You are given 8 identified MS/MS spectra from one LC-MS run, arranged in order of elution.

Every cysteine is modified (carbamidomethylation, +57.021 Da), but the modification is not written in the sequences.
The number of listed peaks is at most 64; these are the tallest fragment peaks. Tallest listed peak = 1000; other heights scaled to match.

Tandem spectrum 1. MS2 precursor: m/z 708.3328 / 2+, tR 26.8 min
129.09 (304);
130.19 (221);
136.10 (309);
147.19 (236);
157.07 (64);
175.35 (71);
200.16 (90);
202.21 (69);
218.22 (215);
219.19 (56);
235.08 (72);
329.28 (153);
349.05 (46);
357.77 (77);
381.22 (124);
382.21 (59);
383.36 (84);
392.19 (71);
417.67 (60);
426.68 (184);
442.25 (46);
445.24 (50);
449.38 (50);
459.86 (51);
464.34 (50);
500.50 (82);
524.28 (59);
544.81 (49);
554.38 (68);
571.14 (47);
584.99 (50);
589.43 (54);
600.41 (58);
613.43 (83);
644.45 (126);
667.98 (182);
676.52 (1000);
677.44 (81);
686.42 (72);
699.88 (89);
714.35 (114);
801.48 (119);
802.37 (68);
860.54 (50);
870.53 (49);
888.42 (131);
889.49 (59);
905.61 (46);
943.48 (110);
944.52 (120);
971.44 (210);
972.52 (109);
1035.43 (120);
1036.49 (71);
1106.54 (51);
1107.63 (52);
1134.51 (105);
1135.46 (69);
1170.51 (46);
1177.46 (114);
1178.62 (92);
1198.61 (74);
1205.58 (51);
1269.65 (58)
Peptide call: RGDIGNTSSM(+15.99)YAK
Confidence: 0.99
PTMs: oxidation on M10
Precursor mass error: -0.0 ppm
Intensity explained: 37%
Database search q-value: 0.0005
Interpreted peaks: 129.09 [a1] | 136.10 [imm Y] | 147.19 [y1] | 200.16 [y2-H2O] | 218.22 [y2] | 329.28 [b3] | 381.22 [y3] | 442.25 [b4] | 613.43 [b6] | 686.42 [a7] | 714.35 [b7] | 801.48 [b8] | 802.37 [b8 iso1] | 860.54 [a9] | 870.53 [b9-H2O] | 888.42 [b9] | 889.49 [b9 iso1] | 1035.43 [b10] | 1036.49 [b10 iso1] | 1170.51 [a11] | 1198.61 [b11] | 1269.65 [b12]

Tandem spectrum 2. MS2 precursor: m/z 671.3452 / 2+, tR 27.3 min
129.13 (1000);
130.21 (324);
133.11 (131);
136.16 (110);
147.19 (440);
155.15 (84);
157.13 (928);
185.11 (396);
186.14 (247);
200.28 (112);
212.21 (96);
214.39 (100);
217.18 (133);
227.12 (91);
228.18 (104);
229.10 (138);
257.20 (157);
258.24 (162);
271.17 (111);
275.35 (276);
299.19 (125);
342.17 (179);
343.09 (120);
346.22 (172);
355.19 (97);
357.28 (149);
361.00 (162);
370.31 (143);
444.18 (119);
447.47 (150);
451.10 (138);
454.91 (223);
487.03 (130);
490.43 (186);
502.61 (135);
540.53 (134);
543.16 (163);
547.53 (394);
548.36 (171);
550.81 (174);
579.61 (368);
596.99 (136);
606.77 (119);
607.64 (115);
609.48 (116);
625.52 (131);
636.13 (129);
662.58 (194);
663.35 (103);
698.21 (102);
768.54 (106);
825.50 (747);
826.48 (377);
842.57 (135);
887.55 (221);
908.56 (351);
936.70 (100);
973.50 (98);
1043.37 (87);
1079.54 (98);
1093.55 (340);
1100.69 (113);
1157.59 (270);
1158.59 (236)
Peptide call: ALGGAM(+15.99)GGYTTAKK
Confidence: 0.99
PTMs: oxidation on M6
Precursor mass error: +0.0 ppm
Intensity explained: 56%
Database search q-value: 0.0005
Interpreted peaks: 129.13 [y1-H2O] | 136.16 [imm Y] | 147.19 [y1] | 157.13 [a2] | 185.11 [b2] | 257.20 [y2-H2O] | 258.24 [y2-NH3] | 271.17 [a4] | 275.35 [y2] | 299.19 [b4] | 342.17 [a5] | 346.22 [y3] | 370.31 [b5] | 447.47 [y4] | 487.03 [y9²⁺] | 548.36 [y5] | 550.81 [y11²⁺] | 579.61 [y12²⁺] | 636.13 [y13²⁺] | 662.58 [parent-H2O²⁺] | 768.54 [y7] | 825.50 [y8] | 826.48 [y8 iso1] | 1100.69 [y11] | 1157.59 [y12] | 1158.59 [y12 iso1]

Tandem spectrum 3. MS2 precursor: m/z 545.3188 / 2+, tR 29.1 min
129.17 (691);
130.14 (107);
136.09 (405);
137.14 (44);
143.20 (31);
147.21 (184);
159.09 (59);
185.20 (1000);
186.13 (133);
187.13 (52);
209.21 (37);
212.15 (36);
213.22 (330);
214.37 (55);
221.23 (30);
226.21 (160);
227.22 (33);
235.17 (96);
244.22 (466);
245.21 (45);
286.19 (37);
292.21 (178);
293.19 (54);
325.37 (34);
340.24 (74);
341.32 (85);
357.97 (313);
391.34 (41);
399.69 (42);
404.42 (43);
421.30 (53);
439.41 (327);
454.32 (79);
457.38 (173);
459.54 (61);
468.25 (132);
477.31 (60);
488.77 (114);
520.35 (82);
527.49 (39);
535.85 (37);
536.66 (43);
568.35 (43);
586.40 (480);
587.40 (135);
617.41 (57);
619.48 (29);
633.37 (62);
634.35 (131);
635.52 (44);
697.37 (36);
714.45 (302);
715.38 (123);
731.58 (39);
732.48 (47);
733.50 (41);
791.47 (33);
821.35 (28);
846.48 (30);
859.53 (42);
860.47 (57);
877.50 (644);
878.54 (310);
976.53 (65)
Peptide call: LVYKEVNPK
Confidence: 0.99
PTMs: none
Precursor mass error: +0.0 ppm
Intensity explained: 75%
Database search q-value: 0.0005
Interpreted peaks: 129.17 [y1-H2O] | 136.09 [imm Y] | 147.21 [y1] | 185.20 [a2] | 213.22 [b2] | 226.21 [y2-H2O] | 244.22 [y2] | 340.24 [y3-H2O] | 341.32 [y3-NH3] | 357.97 [y6²⁺] | 439.41 [y7²⁺] | 457.38 [y4] | 488.77 [y8²⁺] | 568.35 [y5-H2O] | 586.40 [y5] | 587.40 [y5 iso1] | 633.37 [b5] | 697.37 [y6-NH3] | 714.45 [y6] | 715.38 [y6 iso1] | 732.48 [b6] | 846.48 [b7] | 859.53 [y7-H2O] | 860.47 [y7-NH3] | 877.50 [y7] | 878.54 [y7 iso1] | 976.53 [y8]

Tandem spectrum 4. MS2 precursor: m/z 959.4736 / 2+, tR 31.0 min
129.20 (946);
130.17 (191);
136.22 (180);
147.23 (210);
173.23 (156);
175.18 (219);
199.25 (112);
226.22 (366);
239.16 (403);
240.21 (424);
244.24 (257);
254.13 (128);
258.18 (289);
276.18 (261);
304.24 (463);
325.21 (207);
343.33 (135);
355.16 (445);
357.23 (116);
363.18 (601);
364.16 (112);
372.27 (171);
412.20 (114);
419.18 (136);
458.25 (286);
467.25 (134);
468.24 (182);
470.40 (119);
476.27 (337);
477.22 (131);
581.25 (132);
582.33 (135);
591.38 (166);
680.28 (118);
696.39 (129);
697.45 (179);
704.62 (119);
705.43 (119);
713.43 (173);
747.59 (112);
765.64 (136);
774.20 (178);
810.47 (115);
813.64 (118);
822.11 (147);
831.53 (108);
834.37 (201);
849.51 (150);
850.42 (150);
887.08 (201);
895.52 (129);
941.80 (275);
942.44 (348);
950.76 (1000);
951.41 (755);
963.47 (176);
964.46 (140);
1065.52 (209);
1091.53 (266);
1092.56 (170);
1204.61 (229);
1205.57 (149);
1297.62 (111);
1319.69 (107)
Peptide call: QKDLNDLKEENDLSEK
Confidence: 0.99
PTMs: none
Precursor mass error: -0.0 ppm
Intensity explained: 61%
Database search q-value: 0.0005
Interpreted peaks: 129.20 [y1-H2O] | 147.23 [y1] | 239.16 [b2-H2O] | 240.21 [b2-NH3] | 258.18 [y2-H2O] | 276.18 [y2] | 355.16 [b3-NH3] | 363.18 [y3] | 364.16 [y3 iso1] | 372.27 [b3] | 458.25 [y4-H2O] | 467.25 [b4-H2O] | 468.24 [b4-NH3] | 476.27 [y4] | 477.22 [y4 iso1] | 581.25 [b5-H2O] | 582.33 [b5-NH3] | 591.38 [y5] | 696.39 [b6-H2O] | 705.43 [y6] | 810.47 [b7-NH3] | 831.53 [y14²⁺] | 834.37 [y7] | 895.52 [y15²⁺] | 950.76 [parent-H2O²⁺] | 951.41 [parent-NH3²⁺] | 963.47 [y8] | 1091.53 [y9] | 1092.56 [y9 iso1] | 1204.61 [y10] | 1205.57 [y10 iso1] | 1319.69 [y11]

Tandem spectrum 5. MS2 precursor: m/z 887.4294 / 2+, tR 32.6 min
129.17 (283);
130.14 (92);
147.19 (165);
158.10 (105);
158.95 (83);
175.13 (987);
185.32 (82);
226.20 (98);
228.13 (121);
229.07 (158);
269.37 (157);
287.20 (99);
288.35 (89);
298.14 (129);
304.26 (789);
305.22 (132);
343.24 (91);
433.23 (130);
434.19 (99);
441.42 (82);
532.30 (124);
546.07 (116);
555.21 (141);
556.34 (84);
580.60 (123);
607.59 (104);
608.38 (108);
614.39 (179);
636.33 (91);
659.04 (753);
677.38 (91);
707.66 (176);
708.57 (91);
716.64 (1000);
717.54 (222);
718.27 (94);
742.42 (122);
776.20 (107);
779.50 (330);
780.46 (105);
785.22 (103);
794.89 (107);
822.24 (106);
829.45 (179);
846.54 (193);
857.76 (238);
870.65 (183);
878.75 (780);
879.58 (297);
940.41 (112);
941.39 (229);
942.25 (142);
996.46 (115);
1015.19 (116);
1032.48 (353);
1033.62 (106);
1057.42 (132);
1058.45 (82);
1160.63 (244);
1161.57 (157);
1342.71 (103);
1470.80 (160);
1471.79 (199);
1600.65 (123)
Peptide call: LNDDRKWENAVEER
Confidence: 0.99
PTMs: none
Precursor mass error: +0.0 ppm
Intensity explained: 53%
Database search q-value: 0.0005
Protein match: Phosphoribosylformylglycinamidine synthase (purL, A0AAC9D1L1)
Interpreted peaks: 158.10 [y1-NH3] | 175.13 [y1] | 228.13 [b2] | 287.20 [y2-NH3] | 304.26 [y2] | 343.24 [b3] | 433.23 [y3] | 532.30 [y4] | 614.39 [b5] | 659.04 [y10²⁺] | 716.64 [y11²⁺] | 742.42 [b6] | 829.45 [y7-NH3] | 846.54 [y7] | 878.75 [parent-H2O²⁺] | 1032.48 [y8] | 1033.62 [y8 iso1] | 1160.63 [y9] | 1161.57 [y9 iso1] | 1470.80 [b12]

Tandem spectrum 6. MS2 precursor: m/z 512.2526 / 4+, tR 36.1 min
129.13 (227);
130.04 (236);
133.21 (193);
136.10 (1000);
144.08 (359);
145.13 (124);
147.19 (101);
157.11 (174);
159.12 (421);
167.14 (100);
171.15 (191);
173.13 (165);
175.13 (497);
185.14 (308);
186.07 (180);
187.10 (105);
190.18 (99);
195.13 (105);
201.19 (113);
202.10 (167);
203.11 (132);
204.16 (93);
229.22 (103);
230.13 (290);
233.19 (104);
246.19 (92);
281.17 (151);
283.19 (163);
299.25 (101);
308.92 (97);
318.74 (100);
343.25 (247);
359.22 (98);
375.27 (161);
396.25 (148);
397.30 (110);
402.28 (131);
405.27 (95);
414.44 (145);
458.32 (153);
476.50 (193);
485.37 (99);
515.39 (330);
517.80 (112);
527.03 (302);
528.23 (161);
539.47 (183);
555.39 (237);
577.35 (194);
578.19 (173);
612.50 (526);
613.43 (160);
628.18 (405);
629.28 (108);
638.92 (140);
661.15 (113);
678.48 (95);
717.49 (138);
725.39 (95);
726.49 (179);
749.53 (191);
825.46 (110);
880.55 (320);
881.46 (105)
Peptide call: NDIANYTTTTSDHGPVIAR
Confidence: 0.99
PTMs: none
Precursor mass error: -0.0 ppm
Intensity explained: 42%
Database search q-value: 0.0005
Interpreted peaks: 136.10 [imm Y] | 175.13 [y1] | 202.10 [a2] | 229.22 [y2-NH3] | 230.13 [b2] | 246.19 [y2] | 343.25 [b3] | 359.22 [y3] | 396.25 [b4-H2O] | 458.32 [y4] | 476.50 [y9²⁺] | 527.03 [y10²⁺] | 555.39 [y5] | 577.35 [y11²⁺] | 612.50 [y6] | 613.43 [y6 iso1] | 628.18 [y12²⁺] | 678.48 [y13²⁺] | 749.53 [y7]

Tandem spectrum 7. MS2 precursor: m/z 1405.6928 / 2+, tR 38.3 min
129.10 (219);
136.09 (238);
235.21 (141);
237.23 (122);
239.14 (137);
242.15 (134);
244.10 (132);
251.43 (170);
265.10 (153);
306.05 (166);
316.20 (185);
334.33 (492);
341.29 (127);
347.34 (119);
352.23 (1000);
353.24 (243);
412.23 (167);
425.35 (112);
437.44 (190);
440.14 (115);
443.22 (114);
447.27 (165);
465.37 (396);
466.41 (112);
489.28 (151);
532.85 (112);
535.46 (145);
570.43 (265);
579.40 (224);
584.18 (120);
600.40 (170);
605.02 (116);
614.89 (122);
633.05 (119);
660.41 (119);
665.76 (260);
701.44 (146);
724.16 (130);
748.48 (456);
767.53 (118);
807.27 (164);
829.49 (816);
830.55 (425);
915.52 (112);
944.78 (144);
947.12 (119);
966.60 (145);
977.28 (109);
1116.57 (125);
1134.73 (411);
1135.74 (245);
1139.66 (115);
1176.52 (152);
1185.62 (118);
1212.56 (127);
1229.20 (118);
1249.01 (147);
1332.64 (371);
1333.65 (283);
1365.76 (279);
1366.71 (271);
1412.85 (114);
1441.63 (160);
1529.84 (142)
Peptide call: LTHLNYSFYGTTYDPAHPENTKLK
Confidence: 0.90
PTMs: none
Precursor mass error: -0.0 ppm
Intensity explained: 48%
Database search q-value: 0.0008
Interpreted peaks: 129.10 [y1-H2O] | 136.09 [imm Y] | 242.15 [y2-H2O] | 334.33 [b3-H2O] | 352.23 [b3] | 353.24 [b3 iso1] | 437.44 [a4] | 447.27 [b4-H2O] | 465.37 [b4] | 466.41 [b4 iso1] | 489.28 [y4] | 579.40 [b5] | 748.48 [y13-H2O²⁺] | 829.49 [y7 or b7] | 966.60 [y8] | 1116.57 [y19²⁺] | 1134.73 [y10] | 1135.74 [y10 iso1] | 1139.66 [b9] | 1332.64 [b23²⁺] | 1412.85 [y12]

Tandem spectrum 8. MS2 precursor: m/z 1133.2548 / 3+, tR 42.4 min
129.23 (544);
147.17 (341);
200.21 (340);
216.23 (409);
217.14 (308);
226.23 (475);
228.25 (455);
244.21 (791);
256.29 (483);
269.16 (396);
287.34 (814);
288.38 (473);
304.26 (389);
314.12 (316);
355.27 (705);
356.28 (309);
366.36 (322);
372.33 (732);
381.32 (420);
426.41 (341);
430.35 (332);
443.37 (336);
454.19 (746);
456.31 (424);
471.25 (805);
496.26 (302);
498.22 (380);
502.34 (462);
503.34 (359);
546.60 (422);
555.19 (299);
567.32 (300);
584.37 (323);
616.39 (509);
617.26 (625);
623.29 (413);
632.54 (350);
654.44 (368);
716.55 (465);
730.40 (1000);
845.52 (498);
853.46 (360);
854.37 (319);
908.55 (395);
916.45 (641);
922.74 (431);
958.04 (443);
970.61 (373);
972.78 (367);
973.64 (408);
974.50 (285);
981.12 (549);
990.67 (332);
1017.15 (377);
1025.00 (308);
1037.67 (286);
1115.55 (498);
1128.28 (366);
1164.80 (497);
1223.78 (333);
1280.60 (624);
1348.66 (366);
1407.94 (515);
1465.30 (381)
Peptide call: ATNLALDKQDGPTILVGHSWGGTVITEAGNHPK
Confidence: 0.90
PTMs: none
Precursor mass error: -0.0 ppm
Intensity explained: 25%
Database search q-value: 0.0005
Interpreted peaks: 147.17 [y1] | 226.23 [y2-H2O] | 244.21 [y2] | 287.34 [b3] | 381.32 [y3] | 471.25 [b5] | 555.19 [b11-H2O²⁺] | 584.37 [b6] | 623.29 [y6] | 853.46 [y8] | 1164.80 [y23²⁺] | 1223.78 [y12] | 1280.60 [y13] | 1407.94 [y27²⁺]

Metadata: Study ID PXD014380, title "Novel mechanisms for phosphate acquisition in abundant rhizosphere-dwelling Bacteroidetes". The analysed material came from Flavobacterium sp. 316. Conditions of this sample: strain: DSM2064 (UW101); treatment: phosphate replete; dose: 1.4 mM KH2PO4; medium: Minimal A medium with glucose. The proteins were cleaved with trypsin. Measured on Orbitrap Fusion ETD. The fragment scans are low resolution (about ±0.5 m/z).